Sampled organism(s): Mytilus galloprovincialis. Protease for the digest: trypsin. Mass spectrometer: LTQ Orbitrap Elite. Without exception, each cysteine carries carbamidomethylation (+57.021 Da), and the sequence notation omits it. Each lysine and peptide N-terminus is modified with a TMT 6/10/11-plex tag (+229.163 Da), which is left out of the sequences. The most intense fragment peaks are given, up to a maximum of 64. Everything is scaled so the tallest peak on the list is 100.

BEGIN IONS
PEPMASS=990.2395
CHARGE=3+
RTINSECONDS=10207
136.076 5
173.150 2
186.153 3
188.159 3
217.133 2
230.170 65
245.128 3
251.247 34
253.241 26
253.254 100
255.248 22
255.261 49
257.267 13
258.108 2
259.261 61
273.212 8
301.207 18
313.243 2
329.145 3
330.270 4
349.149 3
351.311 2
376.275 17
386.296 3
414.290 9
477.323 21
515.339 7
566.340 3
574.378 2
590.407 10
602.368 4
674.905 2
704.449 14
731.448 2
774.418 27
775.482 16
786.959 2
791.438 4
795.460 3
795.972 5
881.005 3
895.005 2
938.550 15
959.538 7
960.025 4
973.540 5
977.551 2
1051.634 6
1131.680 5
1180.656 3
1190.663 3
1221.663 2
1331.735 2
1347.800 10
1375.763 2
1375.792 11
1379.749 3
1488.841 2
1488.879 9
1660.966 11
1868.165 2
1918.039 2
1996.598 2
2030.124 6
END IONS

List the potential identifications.
* ALTSGDKPFITAQELYANLTK | 0.99

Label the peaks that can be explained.
| m/z | ion |
|---|---|
| 136.076 | imm(Y) |
| 230.170 | tag ion |
| 273.212 | a1 |
| 301.207 | b1 |
| 329.145 | internal AQE |
| 349.149 | internal YAN |
| 376.275 | y1 |
| 386.296 | a2 |
| 414.290 | b2 |
| 477.323 | y2 |
| 515.339 | b3 |
| 566.340 | b7++ |
| 574.378 | a4 |
| 590.407 | y3 |
| 602.368 | b4 |
| 704.449 | y4 |
| 774.418 | b6 |
| 775.482 | y5 |
| 786.959 | b11-NH3++ |
| 795.460 | b11++ |
| 895.005 | b13++ |
| 938.550 | y6 |
| 959.538 | b14++ |
| 1051.634 | y7 |
| 1131.680 | b7 |
| 1347.800 | a9 |
| 1375.792 | b9 |
| 1488.879 | b10 |
| 1660.966 | b12 |

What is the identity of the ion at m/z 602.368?
m/z 602.368: b4, the first 4 residues (ALTS), charge 1+.